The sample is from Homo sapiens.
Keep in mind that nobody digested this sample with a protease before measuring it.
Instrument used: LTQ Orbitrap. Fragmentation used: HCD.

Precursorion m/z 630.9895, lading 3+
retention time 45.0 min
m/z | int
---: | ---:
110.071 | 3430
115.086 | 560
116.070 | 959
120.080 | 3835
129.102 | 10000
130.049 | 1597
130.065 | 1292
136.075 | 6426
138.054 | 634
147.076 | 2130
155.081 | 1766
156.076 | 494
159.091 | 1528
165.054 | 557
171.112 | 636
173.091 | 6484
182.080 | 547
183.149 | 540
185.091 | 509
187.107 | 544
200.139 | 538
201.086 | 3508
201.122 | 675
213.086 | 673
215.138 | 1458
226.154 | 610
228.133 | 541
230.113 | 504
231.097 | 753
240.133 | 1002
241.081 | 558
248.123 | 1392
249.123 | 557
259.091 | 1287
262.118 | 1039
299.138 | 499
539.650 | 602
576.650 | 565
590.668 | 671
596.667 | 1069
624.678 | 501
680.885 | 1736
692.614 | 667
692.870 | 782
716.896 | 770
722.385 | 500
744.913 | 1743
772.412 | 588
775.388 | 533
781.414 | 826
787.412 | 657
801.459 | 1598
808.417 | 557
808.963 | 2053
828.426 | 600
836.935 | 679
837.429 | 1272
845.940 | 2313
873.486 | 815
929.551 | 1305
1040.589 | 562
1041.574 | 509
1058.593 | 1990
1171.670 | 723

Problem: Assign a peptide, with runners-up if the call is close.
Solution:
1) AEEEFNIEKGRLVQTQ	99%

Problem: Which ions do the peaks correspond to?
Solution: 173.091: a2 | 120.080: immonium F | 201.086: b2 | 845.940: y14^2+ | 147.076: y1 | 1058.593: y9 | 801.459: y7 | 130.049: y1-NH3 | 248.123: y2 | 929.551: y8 | 837.429: y14-NH3^2+ | 781.414: y13^2+ | 716.896: y12^2+ | 231.097: y2-NH3 | 1171.670: y10 | 836.935: y14-H2O^2+ | 772.412: y13-H2O^2+ | 1040.589: y9-H2O | 1041.574: y9-NH3 | 230.113: y2-H2O

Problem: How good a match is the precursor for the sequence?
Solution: Taking 630.9900 as the calculated m/z, the error equals -0.9 ppm.

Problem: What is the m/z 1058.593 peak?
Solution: m/z 1058.593 represents y9, namely the last 9 residues (EKGRLVQTQ), charge 1+.

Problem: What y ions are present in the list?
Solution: y1, y2, y7, y8, y9, y10, y12, y13 and y14.

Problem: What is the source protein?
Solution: V-type proton ATPase subunit E 1 (ATP6V1E1, P36543), residues 34 to 49; the same sequence is also encoded elsewhere (other genes: 1).